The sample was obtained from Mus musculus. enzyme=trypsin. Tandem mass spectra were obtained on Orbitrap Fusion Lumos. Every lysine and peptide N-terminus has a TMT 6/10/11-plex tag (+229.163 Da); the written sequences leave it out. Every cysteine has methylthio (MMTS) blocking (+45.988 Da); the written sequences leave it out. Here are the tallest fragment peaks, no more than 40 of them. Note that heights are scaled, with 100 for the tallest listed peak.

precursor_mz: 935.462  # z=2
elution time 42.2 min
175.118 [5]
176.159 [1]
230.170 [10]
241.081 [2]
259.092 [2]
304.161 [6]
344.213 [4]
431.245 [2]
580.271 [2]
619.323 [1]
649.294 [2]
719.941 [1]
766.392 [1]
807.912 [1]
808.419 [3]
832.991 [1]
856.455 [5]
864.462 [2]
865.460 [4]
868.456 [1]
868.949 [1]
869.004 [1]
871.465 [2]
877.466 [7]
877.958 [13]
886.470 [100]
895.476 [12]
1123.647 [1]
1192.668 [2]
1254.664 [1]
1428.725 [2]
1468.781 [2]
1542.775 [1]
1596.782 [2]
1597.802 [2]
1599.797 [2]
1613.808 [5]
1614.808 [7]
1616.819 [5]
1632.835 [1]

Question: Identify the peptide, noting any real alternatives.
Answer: NSSTFKS[Phospho]FEER
Confidence: 99%
Close rivals: none in contention

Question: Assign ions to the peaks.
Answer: y1 at 175.118, tag ion at 230.170, EE-H2O internal at 241.081, EE internal at 259.092, y2 at 304.161, b1 at 344.213, b2 at 431.245, y4 at 580.271, b4 at 619.323, y5-H3PO4 at 649.294, b5 at 766.392, prec-H3PO4²⁺ at 886.470, b6 at 1123.647, b7-H3PO4 at 1192.668, y8-H3PO4 at 1254.664, y10-H3PO4 at 1428.725, b9-H3PO4 at 1468.781

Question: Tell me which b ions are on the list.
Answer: b1, b2, b4, b5 and b6.